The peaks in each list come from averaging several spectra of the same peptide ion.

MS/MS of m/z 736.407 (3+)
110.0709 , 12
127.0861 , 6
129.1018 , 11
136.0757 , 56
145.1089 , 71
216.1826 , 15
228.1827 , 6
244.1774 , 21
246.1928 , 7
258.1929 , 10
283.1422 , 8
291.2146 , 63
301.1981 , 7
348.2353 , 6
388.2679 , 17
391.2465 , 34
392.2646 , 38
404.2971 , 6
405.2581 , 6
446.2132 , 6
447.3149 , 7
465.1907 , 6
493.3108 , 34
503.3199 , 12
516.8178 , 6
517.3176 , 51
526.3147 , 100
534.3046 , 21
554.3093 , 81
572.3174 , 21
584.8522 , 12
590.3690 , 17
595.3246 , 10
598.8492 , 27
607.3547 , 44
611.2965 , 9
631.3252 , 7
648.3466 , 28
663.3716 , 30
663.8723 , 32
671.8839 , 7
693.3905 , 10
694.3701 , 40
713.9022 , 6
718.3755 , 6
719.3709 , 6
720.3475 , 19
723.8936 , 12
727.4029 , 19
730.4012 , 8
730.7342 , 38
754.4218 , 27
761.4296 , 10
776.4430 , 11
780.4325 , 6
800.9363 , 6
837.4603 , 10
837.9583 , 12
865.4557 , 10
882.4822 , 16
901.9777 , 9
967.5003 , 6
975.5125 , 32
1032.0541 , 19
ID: [iTRAQ4plex]-IFENIK[iTRAQ4plex]YEQFNTTK[iTRAQ4plex] (almost certain, 99%)
Mods: an iTRAQ 4-plex tag on the N-terminus, an iTRAQ 4-plex tag on K6 and an iTRAQ 4-plex tag on K14 | Formula: C94[13C]9H159N22[15N]3O28 | Bonds covered: 13 of 13 | Residues the ladder does not order: none
Peaks accounted for:
110.0709 , 12 unassigned
127.0861 , 6 unassigned
129.1018 , 11 unassigned
136.0757 , 56 immonium Y
145.1089 , 71 intact tag
216.1826 , 15 unassigned
228.1827 , 6 unassigned
244.1774 , 21 unassigned
246.1928 , 7 unassigned
258.1929 , 10 b1
283.1422 , 8 unassigned
291.2146 , 63 y1
301.1981 , 7 unassigned
348.2353 , 6 unassigned
388.2679 , 17 unassigned
391.2465 , 34 unassigned
392.2646 , 38 y2
404.2971 , 6 unassigned
405.2581 , 6 b2
446.2132 , 6 unassigned
447.3149 , 7 unassigned
465.1907 , 6 unassigned
493.3108 , 34 y3
503.3199 , 12 unassigned
516.8178 , 6 unassigned
517.3176 , 51 b6(2+)
526.3147 , 100 unassigned
534.3046 , 21 b3
554.3093 , 81 unassigned
572.3174 , 21 unassigned
584.8522 , 12 unassigned
590.3690 , 17 unassigned
595.3246 , 10 unassigned
598.8492 , 27 b7(2+)
607.3547 , 44 y4
611.2965 , 9 unassigned
631.3252 , 7 b4-NH3
648.3466 , 28 b4
663.3716 , 30 b8(2+)
663.8723 , 32 b8(2+)+i
671.8839 , 7 unassigned
693.3905 , 10 unassigned
694.3701 , 40 unassigned
713.9022 , 6 unassigned
718.3755 , 6 unassigned
719.3709 , 6 unassigned
720.3475 , 19 unassigned
723.8936 , 12 y9(2+)
727.4029 , 19 b9(2+)
730.4012 , 8 prec-H2O(3+)
730.7342 , 38 prec-NH3(3+)
754.4218 , 27 y5
761.4296 , 10 b5
776.4430 , 11 unassigned
780.4325 , 6 y10(2+)
800.9363 , 6 b10(2+)
837.4603 , 10 y11(2+)
837.9583 , 12 y11(2+)+i
865.4557 , 10 y6-NH3
882.4822 , 16 y6
901.9777 , 9 y12(2+)
967.5003 , 6 unassigned
975.5125 , 32 y13(2+)
1032.0541 , 19 unassigned

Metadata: The sample under study is from Plasmodium falciparum. The technique used to fragment the peptides was HCD.